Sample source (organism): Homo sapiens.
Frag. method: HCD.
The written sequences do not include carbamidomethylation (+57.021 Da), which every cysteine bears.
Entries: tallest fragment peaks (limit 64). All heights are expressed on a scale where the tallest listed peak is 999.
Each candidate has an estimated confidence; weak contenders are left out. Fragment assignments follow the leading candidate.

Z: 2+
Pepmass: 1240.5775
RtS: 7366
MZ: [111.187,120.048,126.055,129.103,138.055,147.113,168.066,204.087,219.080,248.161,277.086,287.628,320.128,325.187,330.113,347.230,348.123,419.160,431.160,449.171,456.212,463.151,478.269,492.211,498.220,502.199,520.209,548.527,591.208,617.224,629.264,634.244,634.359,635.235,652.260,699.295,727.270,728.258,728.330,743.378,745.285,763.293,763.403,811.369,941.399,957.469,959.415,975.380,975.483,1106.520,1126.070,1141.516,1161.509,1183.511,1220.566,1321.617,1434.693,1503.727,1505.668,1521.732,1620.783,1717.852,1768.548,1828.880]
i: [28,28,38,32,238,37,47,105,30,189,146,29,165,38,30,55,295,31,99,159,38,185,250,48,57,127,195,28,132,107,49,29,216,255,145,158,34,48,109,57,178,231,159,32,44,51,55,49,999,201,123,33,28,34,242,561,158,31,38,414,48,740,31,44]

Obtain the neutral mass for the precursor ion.
2479.140 Da = 2 × (m/z − 1.00728).

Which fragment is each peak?
147.11 → y1 +K
248.16 → y2 +T
347.23 → y3 +V
478.27 → y4 +M
634.36 → y6 +GV
763.40 → y7 +E
975.48 → y9 +PD
1106.52 → y10 +M
1220.57 → y11 +N
1321.62 → y12 +T
1434.69 → y13 +L
1521.73 → y14 +S
1717.85 → y16 +PV
320.13 → b3 +TAM[+15.9949]
449.17 → b4 +E
520.21 → b5 +A
635.24 → b6 +D
763.29 → b7 +Q
959.42 → b9 +PV
1505.67 → b14
129.10 → y1-H2O
957.47 → y9-H2O
1503.73 → y14-H2O
1828.88 → y17-NH3
431.16 → b4-H2O
456.21 → b5-CH4SO
502.20 → b5-H2O
617.22 → b6-H2O
699.30 → b7-CH4SO
745.29 → b7-H2O
941.40 → b9-H2O
1141.52 → b11-H2O
492.21 → a5
219.08 → internal-AM[+15.9949]
277.09 → internal-M[+15.9949]E
325.19 → internal-QPV
330.11 → internal-AM[+15.9949]E-H2O
348.12 → internal-AM[+15.9949]E
419.16 → internal-AM[+15.9949]EA
463.15 → internal-M[+15.9949]EAD
498.22 → internal-PDEGV
629.26 → internal-PDEGVM

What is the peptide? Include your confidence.
#1 TAM[+15.9949]EADQPVSLTNMPDEGVMVTK (prob. 99%)